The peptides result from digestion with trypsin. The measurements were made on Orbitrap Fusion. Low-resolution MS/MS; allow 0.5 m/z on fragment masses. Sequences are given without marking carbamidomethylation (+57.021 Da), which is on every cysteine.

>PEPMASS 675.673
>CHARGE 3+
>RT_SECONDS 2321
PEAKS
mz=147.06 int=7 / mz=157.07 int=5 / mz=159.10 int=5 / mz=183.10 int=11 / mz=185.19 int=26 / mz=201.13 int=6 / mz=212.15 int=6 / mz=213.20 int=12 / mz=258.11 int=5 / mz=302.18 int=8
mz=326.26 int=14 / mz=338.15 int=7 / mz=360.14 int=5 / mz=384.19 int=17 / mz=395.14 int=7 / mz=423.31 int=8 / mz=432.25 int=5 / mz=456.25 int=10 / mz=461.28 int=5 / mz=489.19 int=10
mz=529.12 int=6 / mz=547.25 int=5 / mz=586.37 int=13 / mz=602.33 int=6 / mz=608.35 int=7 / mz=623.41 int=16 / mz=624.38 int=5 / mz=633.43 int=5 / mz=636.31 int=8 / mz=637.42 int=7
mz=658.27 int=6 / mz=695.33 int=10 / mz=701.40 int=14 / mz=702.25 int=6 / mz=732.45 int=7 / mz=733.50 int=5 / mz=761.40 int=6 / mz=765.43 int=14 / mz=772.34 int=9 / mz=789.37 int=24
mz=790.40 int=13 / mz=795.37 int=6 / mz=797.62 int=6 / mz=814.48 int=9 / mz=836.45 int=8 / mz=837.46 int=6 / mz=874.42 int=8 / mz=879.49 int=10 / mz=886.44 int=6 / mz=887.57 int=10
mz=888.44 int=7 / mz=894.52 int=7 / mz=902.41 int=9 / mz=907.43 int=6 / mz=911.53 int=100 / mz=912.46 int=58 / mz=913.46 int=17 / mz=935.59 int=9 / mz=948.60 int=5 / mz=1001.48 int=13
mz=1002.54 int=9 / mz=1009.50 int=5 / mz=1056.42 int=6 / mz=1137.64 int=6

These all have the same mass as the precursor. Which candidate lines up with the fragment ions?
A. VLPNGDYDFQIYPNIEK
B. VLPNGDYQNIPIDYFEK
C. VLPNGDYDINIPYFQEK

Candidate B: VLPNGDYQNIPIDYFEK. For the b and y ions, the match counts are 4 for A, 12 for B and 4 for C.

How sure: 0.99
Peak identities:
185.19	a2
212.15	y3²⁺
213.20	b2
423.31	y3
456.25	y7²⁺
586.37	y4
701.40	y5
702.25	y5 isotope
814.48	y6
887.57	b8
888.44	b8 isotope
894.52	y7-NH3
911.53	y7
912.46	y7 isotope
1001.48	b9
1002.54	b9 isotope